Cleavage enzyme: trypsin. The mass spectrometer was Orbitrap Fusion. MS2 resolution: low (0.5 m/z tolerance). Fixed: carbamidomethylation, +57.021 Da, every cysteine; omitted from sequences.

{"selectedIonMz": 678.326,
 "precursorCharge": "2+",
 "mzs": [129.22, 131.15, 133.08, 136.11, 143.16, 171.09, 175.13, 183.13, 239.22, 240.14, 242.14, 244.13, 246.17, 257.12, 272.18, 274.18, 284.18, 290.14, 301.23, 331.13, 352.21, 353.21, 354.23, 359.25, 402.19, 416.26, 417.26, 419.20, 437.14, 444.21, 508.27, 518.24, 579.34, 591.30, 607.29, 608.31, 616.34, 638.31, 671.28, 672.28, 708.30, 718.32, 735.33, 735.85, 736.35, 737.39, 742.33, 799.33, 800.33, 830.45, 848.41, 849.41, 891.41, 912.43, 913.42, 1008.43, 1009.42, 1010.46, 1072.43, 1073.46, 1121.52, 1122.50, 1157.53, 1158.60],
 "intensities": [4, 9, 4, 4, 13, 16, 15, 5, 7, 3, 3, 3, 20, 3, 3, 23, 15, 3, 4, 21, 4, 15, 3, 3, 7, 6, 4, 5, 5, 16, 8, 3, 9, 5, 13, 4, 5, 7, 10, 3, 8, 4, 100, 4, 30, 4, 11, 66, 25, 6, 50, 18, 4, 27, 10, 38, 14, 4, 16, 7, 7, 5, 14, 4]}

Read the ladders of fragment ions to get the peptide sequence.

Since the precursor at m/z 678.326 has charge 2+, its neutral mass is 1354.637 Da.

The y ions, taken from the C-terminus, build up from water plus a proton (19.018):
y1 175.13: +156.11 = R
y2 290.14: +115.01 = D
y3 437.14: +147.00 = a gap consistent with F, or M(+15.99)
y4 508.27: +71.13 = A
y5 671.28: +163.01 = Y
y6 742.33: +71.05 = A
y7 799.33: +57.00 = G
y8 912.43: +113.10 = L/I
y9 1072.43: +160.00 = C(+57.02)
Subtracting the last y ion from MH+: 283.21 = a gap, perhaps P + W

Series: b; read from: N-terminus; start: a proton (1.007):
b2 171.09: +170.08 = a gap, perhaps A + V, or G + L/I
b3 284.18: +113.09 = L/I
b4 444.21: +160.03 = C(+57.02)
b? 848.41: +404.20 = a gap (residues unknown)

From these steps alone: <170.08>LCLGAYA<147.00>DR. L = Leu or Ile.

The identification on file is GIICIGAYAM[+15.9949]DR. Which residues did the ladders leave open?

GI weighs 170.106, for the gap of 170.08.
M[+15.9949] weighs 147.035, for the gap of 147.00.
Total: 1354.637 Da calculated, 1354.637 Da from the precursor.

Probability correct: 99%
Assigned peaks:
imm Y: 136.11
a2: 143.16
b2: 171.09
y1: 175.13
y2-H2O: 272.18
b3: 284.18
y2: 290.14
a4: 416.26
y3-H2O: 419.20
y3: 437.14
b4: 444.21
y4: 508.27
y5: 671.28
y5 isotope: 672.28
y6: 742.33
y7: 799.33
y7 isotope: 800.33
b8-H2O: 830.45
b8: 848.41
b8 isotope: 849.41
a9: 891.41
y8: 912.43
y8 isotope: 913.42
y9: 1072.43
y9 isotope: 1073.46